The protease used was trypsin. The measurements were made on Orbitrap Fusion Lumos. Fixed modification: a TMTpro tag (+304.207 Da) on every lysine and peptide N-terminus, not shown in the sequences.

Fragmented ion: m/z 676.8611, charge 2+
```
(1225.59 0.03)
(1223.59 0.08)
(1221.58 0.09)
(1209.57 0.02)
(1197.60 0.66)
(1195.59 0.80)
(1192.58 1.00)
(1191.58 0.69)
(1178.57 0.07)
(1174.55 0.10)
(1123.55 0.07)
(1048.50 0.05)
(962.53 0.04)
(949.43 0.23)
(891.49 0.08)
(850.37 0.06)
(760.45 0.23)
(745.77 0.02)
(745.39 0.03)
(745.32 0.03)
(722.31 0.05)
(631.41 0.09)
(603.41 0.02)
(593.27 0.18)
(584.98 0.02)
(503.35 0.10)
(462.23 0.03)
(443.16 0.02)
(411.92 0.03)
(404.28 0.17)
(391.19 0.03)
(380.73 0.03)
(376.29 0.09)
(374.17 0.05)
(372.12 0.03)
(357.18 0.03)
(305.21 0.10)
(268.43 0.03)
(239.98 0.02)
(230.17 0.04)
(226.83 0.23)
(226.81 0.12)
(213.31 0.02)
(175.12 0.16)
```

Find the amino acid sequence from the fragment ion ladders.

With a charge of 2+, the precursor at m/z 676.8611 amounts to 1351.708 Da as a neutral molecule.

y ions in order from the C-terminus, measured from water plus a proton (19.018):
y1 175.12: +156.10 = R
y3 391.19: +216.07 = tentatively D + T, or E + S, order unknown
y4 462.23: +71.04 = A
y5 593.27: +131.04 = M
y6 722.31: +129.04 = E
y7 850.37: +128.06 = Q
y8 949.43: +99.06 = V
From the last y ion to the whole peptide (MH+): 403.28 = V with the terminal +304.21

Beginning at a proton (1.007), read the b ions from the N-terminus:
b1 404.28: +403.27 = V with the terminal +304.21
b2 503.35: +99.07 = V
b3 631.41: +128.06 = Q
b4 760.45: +129.04 = E
b5 891.49: +131.04 = M
b6 962.53: +71.04 = A
MH+ less water exceeds the last b ion by 372.17, corresponding to a mass that would fit W + W

What the steps support is VVQEMA[gap 216.07]R; they leave the rest open.

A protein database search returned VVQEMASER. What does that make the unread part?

The gap of 216.07 is SE, calculated 216.075.
Calculated mass 1351.709 Da; observed 1351.708 Da.

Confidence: 99%
Identified fragments:
760.45 → b4
949.43 → y8
593.27 → y5
404.28 → b1
175.12 → y1
503.35 → b2
305.21 → tag ion
376.29 → a1
631.41 → b3
891.49 → b5
850.37 → y7
374.17 → y3-NH3
722.31 → y6
962.53 → b6
391.19 → y3
357.18 → internal-VQE
462.23 → y4
603.41 → a3